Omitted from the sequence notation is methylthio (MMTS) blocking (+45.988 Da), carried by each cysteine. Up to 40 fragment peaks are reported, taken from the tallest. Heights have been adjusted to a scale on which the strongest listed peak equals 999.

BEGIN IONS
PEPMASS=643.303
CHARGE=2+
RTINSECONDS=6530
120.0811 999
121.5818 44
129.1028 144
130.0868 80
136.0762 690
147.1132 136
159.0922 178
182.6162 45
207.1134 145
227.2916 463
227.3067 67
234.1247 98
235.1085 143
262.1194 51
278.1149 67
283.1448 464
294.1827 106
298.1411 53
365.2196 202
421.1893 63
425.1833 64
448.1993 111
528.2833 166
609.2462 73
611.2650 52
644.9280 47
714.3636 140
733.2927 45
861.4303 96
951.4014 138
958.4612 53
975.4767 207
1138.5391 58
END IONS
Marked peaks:
147.1132  y1
294.1827  y2
365.2196  y3
528.2833  y4
714.3636  y5
861.4303  y6
975.4767  y7
1138.5391  y8
425.1833  b3
129.1028  y1-H2O
130.0868  y1-NH3
283.1448  a2
207.1134  YA-CO internal
234.1247  NF-CO internal
235.1085  YA internal
262.1194  NF internal
278.1149  YN internal
421.1893  WYA internal
448.1993  NFW internal
611.2650  YNFW internal
120.0811  imm F
136.0762  imm Y
159.0922  imm W
First choice: FYNFWYAFK
Estimated confidence: 99%
Chemical formula: C69H80N12O13; Monoisotopic mass: 1284.5968 Da; Intensity explained: 81%; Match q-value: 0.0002; Precursor neutral mass: 1284.591 Da

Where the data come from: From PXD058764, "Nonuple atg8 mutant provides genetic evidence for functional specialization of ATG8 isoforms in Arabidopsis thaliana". Species sampled: Arabidopsis thaliana. The sample: strain: Col-0; material: seedlings, 7-day-old; extract: streptavidin pull-down of biotinylated proteins, on-bead trypsin digest. The digestion used trypsin. Instrument and fragmentation method: Orbitrap Exploris 480, HCD.